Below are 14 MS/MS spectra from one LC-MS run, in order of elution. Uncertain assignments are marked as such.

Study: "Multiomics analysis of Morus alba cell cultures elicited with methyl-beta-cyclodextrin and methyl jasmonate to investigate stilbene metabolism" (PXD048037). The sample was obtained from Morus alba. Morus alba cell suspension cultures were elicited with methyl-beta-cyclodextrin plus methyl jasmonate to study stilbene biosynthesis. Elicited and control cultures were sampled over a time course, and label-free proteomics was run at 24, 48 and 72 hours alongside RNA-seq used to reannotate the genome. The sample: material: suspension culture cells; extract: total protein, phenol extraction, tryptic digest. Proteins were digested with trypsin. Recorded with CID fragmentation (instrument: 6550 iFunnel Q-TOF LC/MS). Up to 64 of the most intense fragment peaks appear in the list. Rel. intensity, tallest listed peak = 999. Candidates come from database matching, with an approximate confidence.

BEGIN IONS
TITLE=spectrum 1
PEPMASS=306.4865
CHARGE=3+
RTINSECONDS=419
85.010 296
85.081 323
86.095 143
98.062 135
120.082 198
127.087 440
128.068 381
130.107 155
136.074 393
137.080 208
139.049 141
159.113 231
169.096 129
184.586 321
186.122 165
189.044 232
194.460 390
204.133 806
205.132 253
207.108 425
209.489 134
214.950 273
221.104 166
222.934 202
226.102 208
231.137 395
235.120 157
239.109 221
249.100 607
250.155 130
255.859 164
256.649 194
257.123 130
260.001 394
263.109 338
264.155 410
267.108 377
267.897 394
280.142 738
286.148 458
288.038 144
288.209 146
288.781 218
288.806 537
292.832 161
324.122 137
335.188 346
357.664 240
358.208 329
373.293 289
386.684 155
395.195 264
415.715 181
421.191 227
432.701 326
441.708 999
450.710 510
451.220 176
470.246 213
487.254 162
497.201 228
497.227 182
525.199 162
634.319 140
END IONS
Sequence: unknown

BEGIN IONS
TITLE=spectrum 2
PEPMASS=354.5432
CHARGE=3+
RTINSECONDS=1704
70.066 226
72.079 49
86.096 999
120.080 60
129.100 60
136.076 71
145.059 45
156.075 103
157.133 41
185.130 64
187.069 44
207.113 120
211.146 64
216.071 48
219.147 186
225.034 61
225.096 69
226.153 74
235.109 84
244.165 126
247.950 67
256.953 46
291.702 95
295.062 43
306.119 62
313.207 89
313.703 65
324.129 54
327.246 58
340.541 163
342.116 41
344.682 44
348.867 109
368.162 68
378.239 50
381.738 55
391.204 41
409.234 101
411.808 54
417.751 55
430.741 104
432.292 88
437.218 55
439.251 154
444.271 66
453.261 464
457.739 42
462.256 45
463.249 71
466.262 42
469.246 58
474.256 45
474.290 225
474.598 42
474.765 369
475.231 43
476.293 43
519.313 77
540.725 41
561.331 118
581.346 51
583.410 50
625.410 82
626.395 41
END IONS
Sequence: LADHPK[+43.0058]LPK
Assignment confidence: 75%
Alternative assignments: LADHPKLPK[+43.0058] (prob. 15%)
The fragments leave the site open.
Identified fragments for the first candidate: y2 = 244.165, y5 = 625.410, y5^2 = 313.207, y6^2 = 381.738, y7^2 = 439.251, y8^2 = 474.765, b2 = 185.130, b4 = 437.218, y7-NH3^2 = 430.741, y8-NH3^2 = 466.262, a2 = 157.133, parent-NH3^3 = 348.867, imm P = 70.066, imm L/I = 86.096

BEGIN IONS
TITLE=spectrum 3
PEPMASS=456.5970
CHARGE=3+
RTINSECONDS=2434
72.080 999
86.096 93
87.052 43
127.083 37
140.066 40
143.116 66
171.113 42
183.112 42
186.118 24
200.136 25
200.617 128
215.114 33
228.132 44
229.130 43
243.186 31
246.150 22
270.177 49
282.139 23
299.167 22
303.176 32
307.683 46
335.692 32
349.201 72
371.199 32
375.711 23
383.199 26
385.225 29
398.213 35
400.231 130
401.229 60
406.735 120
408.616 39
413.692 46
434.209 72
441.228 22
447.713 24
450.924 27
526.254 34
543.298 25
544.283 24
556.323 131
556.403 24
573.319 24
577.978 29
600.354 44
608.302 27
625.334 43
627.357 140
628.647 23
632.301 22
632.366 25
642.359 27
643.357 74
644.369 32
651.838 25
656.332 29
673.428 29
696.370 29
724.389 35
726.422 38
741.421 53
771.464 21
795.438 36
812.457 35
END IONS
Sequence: LNSGK[+43.0058]VVAVGPGAR
Assignment confidence: 85%
Formula: C58H102N20O18
Matched intensity: 61%
Bonds covered: 8 of 13
Residues whose order the peaks leave open: L1-N2, S3-K5, G12-R14
Identified fragments: y3 = 303.176, y4 = 400.231, y4^2 = 200.617, y5^2 = 229.130, y6 = 556.323, y7 = 627.357, y8 = 726.422, b2 = 228.132, b5 = 543.298, b6 = 642.359, b7 = 741.421, b8 = 812.457, b8^2 = 406.735, y4-NH3 = 383.199, b5-NH3 = 526.254, b6-NH3 = 625.334, b7-NH3 = 724.389, b8-NH3 = 795.438, a2 = 200.136, parent-NH3^3 = 450.924, internal-VA = 171.113, imm V = 72.080, imm L/I = 86.096

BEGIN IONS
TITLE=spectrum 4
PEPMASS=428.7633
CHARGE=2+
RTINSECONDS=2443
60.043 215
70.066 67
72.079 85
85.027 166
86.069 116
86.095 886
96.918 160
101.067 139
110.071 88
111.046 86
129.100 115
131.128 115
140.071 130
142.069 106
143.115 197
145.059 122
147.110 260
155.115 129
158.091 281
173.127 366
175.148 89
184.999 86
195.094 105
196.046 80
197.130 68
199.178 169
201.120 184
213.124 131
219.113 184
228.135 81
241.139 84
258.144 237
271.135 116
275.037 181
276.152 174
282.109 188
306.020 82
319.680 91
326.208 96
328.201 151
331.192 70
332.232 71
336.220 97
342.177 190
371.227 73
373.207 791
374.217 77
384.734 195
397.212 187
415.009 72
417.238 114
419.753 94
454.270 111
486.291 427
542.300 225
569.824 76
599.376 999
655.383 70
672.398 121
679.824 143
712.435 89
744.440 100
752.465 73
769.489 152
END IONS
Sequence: SGIILPEK
Assignment confidence: 99%
Formula: C39H69N9O12
Matched intensity: 43%
Bonds covered: 7 of 7
Cleavage: one end was not made by the enzyme
Residues whose order the peaks leave open: none
Identified fragments: y1 = 147.110, y2 = 276.152, y3 = 373.207, y4 = 486.291, y5 = 599.376, y7 = 769.489, b2 = 145.059, b3 = 258.144, b4 = 371.227, y1-H2O = 129.100, y7-NH3 = 752.465, a1 = 60.043, parent-H2O^2 = 419.753, imm P = 70.066, imm L/I = 86.095

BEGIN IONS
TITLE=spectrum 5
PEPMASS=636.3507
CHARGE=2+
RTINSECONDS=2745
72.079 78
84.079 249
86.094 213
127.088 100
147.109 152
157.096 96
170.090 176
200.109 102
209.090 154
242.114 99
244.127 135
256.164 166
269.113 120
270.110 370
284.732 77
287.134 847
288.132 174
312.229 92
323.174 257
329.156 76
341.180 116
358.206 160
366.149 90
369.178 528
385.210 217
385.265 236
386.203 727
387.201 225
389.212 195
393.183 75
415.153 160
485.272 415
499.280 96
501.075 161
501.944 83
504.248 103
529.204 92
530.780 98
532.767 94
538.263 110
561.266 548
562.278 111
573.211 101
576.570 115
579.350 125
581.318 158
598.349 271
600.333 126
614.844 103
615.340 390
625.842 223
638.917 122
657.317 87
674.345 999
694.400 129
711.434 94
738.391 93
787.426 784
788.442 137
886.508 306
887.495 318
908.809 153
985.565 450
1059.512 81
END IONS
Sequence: DK[+43.0058]VVILGDGNAK
Assignment confidence: 85%
Formula: C54H94N16O19
Matched intensity: 58%
Bonds covered: 7 of 11
Residues whose order the peaks leave open: D1-K2, G9-K12
Identified fragments: y4 = 389.212, y5 = 504.248, y6 = 561.266, y7 = 674.345, y8 = 787.426, y9 = 886.508, y10 = 985.565, b2 = 287.134, b3 = 386.203, b4 = 485.272, b5 = 598.349, b6 = 711.434, y7-NH3 = 657.317, y8-H2O^2 = 385.210, b2-NH3 = 270.110, b3-NH3 = 369.178, b5-NH3 = 581.318, b6-NH3 = 694.400, a3 = 358.206, internal-VVI = 312.229, imm V = 72.079, imm K-NH3 = 84.079, imm L/I = 86.094

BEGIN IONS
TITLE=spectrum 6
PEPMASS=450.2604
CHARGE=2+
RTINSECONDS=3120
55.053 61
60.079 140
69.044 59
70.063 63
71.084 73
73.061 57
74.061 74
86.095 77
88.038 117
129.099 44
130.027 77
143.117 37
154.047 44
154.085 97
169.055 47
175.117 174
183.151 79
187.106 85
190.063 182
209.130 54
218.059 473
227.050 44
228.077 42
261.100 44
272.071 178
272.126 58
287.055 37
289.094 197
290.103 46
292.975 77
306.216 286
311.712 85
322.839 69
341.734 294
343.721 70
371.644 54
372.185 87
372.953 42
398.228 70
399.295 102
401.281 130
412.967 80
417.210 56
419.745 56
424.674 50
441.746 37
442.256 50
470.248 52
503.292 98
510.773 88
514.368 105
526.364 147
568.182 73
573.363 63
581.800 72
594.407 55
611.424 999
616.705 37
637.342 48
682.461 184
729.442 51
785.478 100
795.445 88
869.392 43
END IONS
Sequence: NCAPLILR
Assignment confidence: 99%
Formula: C39H70N12O10S
Matched intensity: 53%
Bonds covered: 6 of 7
Residues whose order the peaks leave open: none
Identified fragments: y1 = 175.117, y3 = 401.281, y4 = 514.368, y5 = 611.424, y5^2 = 306.216, y6 = 682.461, y6^2 = 341.734, y7 = 785.478, b2 = 218.059, b3 = 289.094, y5-NH3 = 594.407, b3-NH3 = 272.071, a2 = 190.063, a3 = 261.100, parent-NH3^2 = 441.746, imm P = 70.063, imm L/I = 86.095

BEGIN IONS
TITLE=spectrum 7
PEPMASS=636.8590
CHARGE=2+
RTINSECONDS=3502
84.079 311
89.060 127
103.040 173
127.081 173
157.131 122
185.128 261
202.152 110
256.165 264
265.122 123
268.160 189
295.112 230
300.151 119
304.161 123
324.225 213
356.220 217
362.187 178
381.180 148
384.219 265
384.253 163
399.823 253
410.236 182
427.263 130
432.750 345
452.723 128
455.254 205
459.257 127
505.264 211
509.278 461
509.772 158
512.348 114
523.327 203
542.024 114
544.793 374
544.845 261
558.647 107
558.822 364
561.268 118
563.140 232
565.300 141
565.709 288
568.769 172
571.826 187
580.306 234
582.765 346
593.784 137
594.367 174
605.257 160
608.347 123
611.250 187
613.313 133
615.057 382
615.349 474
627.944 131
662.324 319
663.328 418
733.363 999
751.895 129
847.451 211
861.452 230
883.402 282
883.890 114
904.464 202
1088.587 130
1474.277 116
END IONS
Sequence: IAALK[+43.0058]APGFGER
Assignment confidence: 70%
Identified fragments: y2 = 304.161, y6 = 662.324, y7 = 733.363, y8 = 904.464, y9^2 = 509.278, y10 = 1088.587, y10^2 = 544.793, y11^2 = 580.306, b2 = 185.128, b3 = 256.165, b5-NH3 = 523.327, b6-NH3 = 594.367, a2 = 157.131, internal-AALK[+43.0058] = 427.263

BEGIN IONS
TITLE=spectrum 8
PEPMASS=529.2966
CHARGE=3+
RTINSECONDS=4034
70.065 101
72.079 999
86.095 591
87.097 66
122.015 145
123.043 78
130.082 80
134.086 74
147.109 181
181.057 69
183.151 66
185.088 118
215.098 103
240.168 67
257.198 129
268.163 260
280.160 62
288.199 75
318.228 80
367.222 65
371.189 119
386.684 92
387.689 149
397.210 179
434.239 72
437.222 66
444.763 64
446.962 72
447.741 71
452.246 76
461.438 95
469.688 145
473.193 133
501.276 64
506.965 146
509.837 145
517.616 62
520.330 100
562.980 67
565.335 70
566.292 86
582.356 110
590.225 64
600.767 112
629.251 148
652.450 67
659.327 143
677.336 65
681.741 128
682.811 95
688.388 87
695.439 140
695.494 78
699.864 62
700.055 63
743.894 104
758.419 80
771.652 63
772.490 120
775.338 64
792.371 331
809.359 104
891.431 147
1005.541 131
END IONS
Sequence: K[+43.0058]LPSILVDESSVQK
Assignment confidence: 25%
Alternative assignments: [+43.0058]-KLPSILVDESSVQK (prob. 15%)
The fragments leave the site open.
Identified fragments for the first candidate: y1 = 147.109, y6 = 677.336, y7 = 792.371, y8 = 891.431, b5 = 582.356, b6 = 695.439, y6-H2O = 659.327, y7-NH3 = 775.338, y7-H2O^2 = 387.689, y8-H2O^2 = 437.222, b2-NH3 = 268.163, b4-NH3 = 452.246, b5-NH3 = 565.335, a2 = 257.198, imm P = 70.065, imm V = 72.079, imm L/I = 86.095

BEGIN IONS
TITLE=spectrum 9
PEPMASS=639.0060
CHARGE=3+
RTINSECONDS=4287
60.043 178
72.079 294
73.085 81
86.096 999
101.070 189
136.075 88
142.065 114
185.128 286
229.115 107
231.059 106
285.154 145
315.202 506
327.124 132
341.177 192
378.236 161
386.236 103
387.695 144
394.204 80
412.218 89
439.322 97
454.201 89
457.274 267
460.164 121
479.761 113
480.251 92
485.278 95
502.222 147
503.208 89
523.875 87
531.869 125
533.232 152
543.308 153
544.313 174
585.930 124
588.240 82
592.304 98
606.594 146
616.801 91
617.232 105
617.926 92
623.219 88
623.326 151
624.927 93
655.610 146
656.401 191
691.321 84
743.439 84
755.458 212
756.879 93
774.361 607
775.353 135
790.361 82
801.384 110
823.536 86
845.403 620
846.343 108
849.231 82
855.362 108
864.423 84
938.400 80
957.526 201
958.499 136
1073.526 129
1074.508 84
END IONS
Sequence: unknown

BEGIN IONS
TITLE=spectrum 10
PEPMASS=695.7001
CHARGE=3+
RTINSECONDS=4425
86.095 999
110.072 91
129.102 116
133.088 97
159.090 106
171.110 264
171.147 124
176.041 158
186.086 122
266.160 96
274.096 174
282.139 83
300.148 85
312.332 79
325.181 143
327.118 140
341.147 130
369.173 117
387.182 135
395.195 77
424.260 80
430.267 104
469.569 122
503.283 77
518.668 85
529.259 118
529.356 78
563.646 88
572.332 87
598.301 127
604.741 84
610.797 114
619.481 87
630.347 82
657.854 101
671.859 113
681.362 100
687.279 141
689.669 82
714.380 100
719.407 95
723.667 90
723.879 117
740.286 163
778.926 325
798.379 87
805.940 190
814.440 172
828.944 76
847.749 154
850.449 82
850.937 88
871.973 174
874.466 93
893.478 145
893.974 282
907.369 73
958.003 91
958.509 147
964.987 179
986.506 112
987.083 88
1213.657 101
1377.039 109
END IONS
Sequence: LGESAAIEALKEWGQPK[+43.0058]SK
Assignment confidence: 20%
Alternative assignments: LGESAAIEALKEWGQPKSK[+43.0058] (prob. 10%)
The fragments leave the site open.
Identified fragments for the first candidate: y5 = 630.347, y11^2 = 657.854, y13^2 = 778.926, y14^2 = 814.440, y16^2 = 893.478, y17^2 = 958.003, y18^2 = 986.506, b2 = 171.110, b4 = 387.182, b6 = 529.259, y1-H2O = 129.102, y14-NH3^2 = 805.940, b4-H2O = 369.173, imm L/I = 86.095, imm W = 159.090, y16^2 13C = 893.974, y17^2 13C = 958.509

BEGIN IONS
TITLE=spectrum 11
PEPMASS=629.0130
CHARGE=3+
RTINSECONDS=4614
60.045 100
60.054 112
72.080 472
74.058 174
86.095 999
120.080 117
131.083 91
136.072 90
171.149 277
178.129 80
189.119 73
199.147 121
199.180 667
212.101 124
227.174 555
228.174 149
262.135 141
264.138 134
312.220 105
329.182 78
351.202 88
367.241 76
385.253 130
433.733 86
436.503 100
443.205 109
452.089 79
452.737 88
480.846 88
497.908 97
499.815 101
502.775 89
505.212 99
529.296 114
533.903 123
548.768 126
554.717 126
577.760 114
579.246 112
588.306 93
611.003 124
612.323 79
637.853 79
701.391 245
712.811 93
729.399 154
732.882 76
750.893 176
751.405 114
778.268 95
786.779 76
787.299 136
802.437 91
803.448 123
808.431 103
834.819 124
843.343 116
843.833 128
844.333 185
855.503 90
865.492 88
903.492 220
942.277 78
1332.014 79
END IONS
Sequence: ILSAPETK[+43.0058]VTTLENGLR
Assignment confidence: 35%
Identified fragments: y5 = 588.306, y6 = 701.391, y6^2 = 351.202, y7 = 802.437, y8 = 903.492, y11^2 = 637.853, y13^2 = 750.893, b2 = 227.174, b8-NH3^2 = 433.733, a2 = 199.180, imm S = 60.045, imm V = 72.080, imm L/I = 86.095

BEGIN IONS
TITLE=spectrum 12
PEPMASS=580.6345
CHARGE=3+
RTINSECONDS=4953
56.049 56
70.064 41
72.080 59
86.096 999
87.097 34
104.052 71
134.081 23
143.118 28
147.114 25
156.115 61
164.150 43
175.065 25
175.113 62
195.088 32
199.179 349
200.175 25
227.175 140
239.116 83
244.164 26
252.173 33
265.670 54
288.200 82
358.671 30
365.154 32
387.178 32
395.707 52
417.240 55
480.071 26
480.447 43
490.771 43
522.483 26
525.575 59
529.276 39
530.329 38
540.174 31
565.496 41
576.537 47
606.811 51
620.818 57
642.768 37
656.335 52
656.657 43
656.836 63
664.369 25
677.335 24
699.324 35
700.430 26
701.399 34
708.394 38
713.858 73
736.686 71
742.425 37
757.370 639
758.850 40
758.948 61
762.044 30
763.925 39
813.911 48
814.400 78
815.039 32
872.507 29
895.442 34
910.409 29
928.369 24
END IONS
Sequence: no confident match

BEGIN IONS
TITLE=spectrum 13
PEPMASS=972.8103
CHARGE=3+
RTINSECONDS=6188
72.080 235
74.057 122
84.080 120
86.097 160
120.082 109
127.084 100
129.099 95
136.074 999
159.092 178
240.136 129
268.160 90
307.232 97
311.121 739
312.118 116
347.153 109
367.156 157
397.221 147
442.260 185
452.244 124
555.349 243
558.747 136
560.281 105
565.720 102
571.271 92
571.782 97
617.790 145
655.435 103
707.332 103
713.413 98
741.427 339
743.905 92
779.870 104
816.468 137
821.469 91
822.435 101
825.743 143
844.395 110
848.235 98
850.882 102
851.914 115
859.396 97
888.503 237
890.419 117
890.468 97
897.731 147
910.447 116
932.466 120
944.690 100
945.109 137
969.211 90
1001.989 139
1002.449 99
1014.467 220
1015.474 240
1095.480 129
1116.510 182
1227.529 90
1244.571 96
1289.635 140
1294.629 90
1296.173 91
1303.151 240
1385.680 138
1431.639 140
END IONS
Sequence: KEIALWFPEGTVNWQSNAHPWIYE as its M+1 isotope
Assignment confidence: 90%
Formula: C139H191N33O37
Matched intensity: 50%
Bonds covered: 9 of 23
Residues whose order the peaks leave open: K1-A4, P8-W14, S16-A18, P20-I22, Y23-E24
Identified fragments: y2 = 311.121, y5 = 707.332, y6 = 844.395, y9 = 1116.510, y10 = 1244.571, y17^2 = 1014.467, b4 = 442.260, b5 = 555.349, b6 = 741.427, b7 = 888.503, b22^2 = 1303.151, y10-NH3 = 1227.529, b2-H2O = 240.136, b22-NH3^2 = 1294.629, internal-PWI = 397.221, imm V = 72.080, imm K-NH3 = 84.080, imm L/I = 86.097, imm F = 120.082, imm Y = 136.074, imm W = 159.092

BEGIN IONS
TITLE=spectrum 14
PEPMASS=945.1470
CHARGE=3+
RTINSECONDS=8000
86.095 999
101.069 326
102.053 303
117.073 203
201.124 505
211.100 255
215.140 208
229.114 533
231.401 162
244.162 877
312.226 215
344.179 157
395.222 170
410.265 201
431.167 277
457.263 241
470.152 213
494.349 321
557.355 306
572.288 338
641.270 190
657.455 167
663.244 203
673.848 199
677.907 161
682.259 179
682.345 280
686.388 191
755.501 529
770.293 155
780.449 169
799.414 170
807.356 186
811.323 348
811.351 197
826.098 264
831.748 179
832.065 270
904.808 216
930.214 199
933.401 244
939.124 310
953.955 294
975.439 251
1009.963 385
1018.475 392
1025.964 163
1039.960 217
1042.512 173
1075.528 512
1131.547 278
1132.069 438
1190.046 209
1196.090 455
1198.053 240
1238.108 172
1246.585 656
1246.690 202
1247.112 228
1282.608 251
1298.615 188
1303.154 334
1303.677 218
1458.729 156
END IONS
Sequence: LDITELLEDLDAEEDENVVVTLVPK + a sodium ion in place of a proton (+21.982 Da) (site open)
Assignment confidence: 40%
Identified fragments: y2 = 244.162, y5 = 557.355, y7 = 755.501, y12^2 = 682.345, y17^2 = 953.955, y18^2 = 1018.475, y20^2 = 1131.547, y21^2 = 1196.090, y22^2 = 1246.585, y23^2 = 1303.154, b2 = 229.114, b5 = 572.288, b9 = 1042.512, y12-NH3^2 = 673.848, y18-NH3^2 = 1009.963, y22-NH3^2 = 1238.108, b7-H2O = 780.449, a2 = 201.124, parent-H2O^3 = 939.124, internal-ITE = 344.179, internal-ITEL = 457.263, imm L/I = 86.095, imm E = 102.053